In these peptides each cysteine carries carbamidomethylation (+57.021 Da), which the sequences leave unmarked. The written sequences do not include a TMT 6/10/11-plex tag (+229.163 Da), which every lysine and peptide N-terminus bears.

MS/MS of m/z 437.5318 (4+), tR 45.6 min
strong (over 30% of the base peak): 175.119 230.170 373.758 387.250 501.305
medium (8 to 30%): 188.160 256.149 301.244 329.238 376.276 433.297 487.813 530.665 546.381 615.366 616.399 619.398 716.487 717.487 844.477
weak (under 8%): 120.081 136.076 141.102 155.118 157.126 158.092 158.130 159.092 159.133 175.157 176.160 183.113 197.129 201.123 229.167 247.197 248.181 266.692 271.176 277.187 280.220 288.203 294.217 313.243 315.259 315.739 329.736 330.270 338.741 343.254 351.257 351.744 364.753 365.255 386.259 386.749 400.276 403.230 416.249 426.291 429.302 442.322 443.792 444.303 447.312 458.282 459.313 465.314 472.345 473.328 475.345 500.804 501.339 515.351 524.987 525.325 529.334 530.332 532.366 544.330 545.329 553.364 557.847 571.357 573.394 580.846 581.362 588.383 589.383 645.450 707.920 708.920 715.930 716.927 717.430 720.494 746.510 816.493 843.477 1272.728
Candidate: KADIDLTKR (prob. 99%)
Chemical formula: C69[13C]12H142N17[15N]3O21 | Calculated monoisotopic mass: 1746.0972 Da | Precursor mass error: +0.5 ppm | Share of listed intensity explained: 43% | Cleavages seen: 8 of 8 | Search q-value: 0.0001 | Neutral mass: 1746.098 Da
Peak annotations: y1+ (175.12) | y2++ (266.69) | y4+ (746.51) | y4++ (373.76) | y6++ (487.81) | y7++ (545.33) | y8++ (580.85) | b1++ (294.22) | b2++ (329.74) | b3++ (387.25) | b4++ (443.79) | b5++ (501.31) | b6++ (557.85) | y1-NH3+ (158.09) | y2-NH3+ (515.35) | y3-NH3+ (616.40) | y4-H2O++ (364.75) | intact tag (230.17)

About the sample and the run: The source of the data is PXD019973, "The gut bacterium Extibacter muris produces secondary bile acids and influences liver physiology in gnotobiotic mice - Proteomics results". The sample analysed here came from Mus musculus. The sample: material: liver. Proteolytic enzyme: trypsin. Instrument used: Q Exactive HF.